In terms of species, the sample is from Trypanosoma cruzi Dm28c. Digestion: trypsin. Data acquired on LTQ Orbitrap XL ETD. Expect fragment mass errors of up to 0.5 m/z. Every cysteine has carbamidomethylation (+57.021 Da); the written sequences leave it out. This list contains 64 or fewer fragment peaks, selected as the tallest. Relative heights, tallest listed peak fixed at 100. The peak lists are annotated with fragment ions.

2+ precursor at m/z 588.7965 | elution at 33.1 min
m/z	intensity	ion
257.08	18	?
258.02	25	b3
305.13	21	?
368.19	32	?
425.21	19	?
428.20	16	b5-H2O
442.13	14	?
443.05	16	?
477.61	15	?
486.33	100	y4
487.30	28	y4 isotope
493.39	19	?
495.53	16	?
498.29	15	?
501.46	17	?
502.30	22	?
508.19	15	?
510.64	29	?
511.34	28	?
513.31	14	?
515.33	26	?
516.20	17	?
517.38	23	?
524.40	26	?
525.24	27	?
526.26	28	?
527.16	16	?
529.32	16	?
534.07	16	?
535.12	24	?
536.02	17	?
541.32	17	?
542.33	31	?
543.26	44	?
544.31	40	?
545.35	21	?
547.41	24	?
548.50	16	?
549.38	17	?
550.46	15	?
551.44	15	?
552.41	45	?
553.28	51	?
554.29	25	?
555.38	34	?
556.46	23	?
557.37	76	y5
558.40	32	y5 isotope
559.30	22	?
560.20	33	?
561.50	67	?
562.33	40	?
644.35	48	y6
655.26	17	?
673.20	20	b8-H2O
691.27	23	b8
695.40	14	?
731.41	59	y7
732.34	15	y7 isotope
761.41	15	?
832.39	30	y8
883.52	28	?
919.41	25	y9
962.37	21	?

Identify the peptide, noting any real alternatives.
1) DAASTSSAPTLR (0.99)